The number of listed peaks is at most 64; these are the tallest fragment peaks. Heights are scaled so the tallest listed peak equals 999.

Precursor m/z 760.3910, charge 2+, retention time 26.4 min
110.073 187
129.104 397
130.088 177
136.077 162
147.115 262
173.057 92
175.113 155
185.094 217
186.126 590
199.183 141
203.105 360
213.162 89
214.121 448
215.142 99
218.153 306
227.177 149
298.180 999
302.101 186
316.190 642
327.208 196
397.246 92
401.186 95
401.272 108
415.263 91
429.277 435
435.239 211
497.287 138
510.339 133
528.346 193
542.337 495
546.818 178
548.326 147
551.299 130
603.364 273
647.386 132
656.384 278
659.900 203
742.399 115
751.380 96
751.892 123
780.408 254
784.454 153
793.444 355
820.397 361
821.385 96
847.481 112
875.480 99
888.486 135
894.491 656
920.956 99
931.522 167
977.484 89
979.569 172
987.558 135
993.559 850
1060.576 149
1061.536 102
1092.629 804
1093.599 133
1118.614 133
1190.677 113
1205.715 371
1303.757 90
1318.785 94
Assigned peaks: {"435.24": "y3", "110.07": "H immonium", "931.52": "y7", "136.08": "Y immonium", "784.45": "y6", "1060.58": "y8", "548.33": "y4", "647.39": "y5", "751.38": "p-H2O++"}
Candidates:
1. DSEKEFHVLPYR	0.90
Modified residues: none
Matched intensity: 9%
Bond coverage: 6 of 11
Protein: Protein odr-4 homolog (ODR4, Q5SWX8)
Position in protein: 334-345
Order taken from the database: D1-K4, P10-R12

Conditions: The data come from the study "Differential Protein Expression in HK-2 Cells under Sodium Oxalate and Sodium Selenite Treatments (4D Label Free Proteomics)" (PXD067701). Sample from Homo sapiens. Digestion of the proteins employed trypsin. How were the spectra acquired? On Q Exactive, using HCD.